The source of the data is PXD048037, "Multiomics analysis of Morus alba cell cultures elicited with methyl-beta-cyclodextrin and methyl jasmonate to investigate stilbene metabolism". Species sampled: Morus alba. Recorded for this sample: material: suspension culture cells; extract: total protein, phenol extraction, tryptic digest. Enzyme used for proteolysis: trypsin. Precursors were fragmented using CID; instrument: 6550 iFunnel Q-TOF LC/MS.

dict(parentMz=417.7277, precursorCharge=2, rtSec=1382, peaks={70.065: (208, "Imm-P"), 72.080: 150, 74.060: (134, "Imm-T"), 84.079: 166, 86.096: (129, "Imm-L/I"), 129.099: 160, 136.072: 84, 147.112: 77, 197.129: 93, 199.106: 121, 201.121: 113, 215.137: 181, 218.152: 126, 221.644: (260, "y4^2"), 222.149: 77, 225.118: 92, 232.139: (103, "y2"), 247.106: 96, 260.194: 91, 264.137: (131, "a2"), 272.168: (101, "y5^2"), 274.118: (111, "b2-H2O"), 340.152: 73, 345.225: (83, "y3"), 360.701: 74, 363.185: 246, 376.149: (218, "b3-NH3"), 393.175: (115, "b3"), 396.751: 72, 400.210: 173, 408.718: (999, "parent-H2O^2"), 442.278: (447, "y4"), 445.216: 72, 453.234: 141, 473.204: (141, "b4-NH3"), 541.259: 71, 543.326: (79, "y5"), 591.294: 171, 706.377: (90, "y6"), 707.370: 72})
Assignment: QYTPLGR - confident
Modified residues: none
Molecular formula: C37H59N11O11
Calculated monoisotopic mass: 833.4396 Da
Bonds covered: 5 of 6
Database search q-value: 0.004
Protein match: mitochondrial processing peptidase (L484_021009, W9QID6)
Specificity: one end was not made by the enzyme